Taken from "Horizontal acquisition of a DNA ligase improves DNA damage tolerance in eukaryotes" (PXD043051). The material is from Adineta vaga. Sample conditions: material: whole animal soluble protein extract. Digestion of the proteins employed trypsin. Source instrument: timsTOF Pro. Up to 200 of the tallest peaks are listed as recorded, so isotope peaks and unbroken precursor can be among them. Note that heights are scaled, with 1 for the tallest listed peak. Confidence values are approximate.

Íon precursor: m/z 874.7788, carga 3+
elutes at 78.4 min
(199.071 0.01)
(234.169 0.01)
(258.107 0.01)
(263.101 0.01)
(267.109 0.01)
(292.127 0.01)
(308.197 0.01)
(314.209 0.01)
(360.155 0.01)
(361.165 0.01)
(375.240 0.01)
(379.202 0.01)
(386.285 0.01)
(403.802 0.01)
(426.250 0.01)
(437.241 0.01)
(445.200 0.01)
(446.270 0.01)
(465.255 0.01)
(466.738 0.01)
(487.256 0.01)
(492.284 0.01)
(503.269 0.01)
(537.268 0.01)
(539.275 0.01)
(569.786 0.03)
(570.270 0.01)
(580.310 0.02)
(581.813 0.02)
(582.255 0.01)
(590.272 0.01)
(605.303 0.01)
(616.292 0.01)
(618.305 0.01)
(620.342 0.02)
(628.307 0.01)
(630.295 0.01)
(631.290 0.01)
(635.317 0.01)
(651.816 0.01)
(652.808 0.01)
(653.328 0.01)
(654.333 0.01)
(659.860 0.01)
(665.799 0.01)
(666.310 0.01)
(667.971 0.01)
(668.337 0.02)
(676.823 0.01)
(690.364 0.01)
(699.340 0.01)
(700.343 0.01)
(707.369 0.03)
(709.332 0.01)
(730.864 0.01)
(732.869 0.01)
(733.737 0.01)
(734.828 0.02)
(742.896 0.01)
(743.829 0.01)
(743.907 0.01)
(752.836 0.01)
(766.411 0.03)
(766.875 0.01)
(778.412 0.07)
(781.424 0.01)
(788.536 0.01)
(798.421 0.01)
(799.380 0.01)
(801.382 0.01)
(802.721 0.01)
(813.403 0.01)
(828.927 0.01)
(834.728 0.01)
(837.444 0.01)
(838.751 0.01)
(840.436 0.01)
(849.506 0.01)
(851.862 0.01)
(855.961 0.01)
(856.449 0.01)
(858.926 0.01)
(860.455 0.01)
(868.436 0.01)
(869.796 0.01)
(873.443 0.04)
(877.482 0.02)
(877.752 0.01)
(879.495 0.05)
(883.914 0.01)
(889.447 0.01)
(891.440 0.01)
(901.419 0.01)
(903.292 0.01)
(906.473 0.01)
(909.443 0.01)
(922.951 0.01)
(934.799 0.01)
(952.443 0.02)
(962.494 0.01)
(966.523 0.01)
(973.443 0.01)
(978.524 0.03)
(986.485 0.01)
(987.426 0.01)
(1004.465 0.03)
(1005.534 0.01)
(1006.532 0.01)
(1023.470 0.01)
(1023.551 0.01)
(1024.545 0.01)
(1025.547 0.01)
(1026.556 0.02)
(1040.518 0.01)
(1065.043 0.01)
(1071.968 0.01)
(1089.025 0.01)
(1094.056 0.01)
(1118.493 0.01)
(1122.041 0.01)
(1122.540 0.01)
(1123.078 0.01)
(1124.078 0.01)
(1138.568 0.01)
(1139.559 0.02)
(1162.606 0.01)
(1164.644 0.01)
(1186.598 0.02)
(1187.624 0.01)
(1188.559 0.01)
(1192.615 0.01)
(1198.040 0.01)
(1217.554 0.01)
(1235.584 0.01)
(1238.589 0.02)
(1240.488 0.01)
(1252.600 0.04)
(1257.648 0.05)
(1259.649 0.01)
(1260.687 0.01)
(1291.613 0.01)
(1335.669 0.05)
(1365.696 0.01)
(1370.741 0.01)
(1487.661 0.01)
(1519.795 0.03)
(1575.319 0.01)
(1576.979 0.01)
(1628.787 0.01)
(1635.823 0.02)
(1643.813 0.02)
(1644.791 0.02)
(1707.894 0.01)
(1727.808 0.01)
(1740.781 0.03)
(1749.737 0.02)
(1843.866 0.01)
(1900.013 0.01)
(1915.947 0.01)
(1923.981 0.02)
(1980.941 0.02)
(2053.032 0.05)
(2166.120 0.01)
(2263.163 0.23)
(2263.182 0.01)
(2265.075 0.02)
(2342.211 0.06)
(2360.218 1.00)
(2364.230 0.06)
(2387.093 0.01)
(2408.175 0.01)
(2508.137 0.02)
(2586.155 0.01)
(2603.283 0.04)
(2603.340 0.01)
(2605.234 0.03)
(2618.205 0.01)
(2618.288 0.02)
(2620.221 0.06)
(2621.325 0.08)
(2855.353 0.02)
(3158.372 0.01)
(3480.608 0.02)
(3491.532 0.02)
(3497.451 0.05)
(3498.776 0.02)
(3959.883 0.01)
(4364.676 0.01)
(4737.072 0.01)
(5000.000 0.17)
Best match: DFPPIENTNLYGVHPFHINIER - 90%
Chemical formula: C121H176N32O34 | Calculated mass: 2621.3027 Da | Mass error: +4.5 ppm | Measured neutral mass: 2621.315 Da | Residues whose order the peaks leave open: D1-F2, N7-Y11, G12-V13, P15-F16, H17-R22
What each peak is: 263.101 b2; 308.197 int(PPI); 360.155 b3; 437.241 int(PPIE); 581.813 y9^2; 659.860 y11^2; 699.340 b6; 700.343 b6 13C; 732.869 y12-NH3^2; 781.424 y6; 799.380 b14^2; 962.494 y16^2; 1025.547 y8; 1123.078 y19-H2O^2; 1162.606 y9; 1923.981 y16; 2053.032 y17; 2166.120 y18; 2263.163 y19; 2342.211 y20-H2O; 2360.218 y20
Probably co-isolated: LDESLTYHNWASSLDEENAWIK [z=3] - 889.447 y7; 1004.465 y8; 1291.613 y11; 2508.137 y21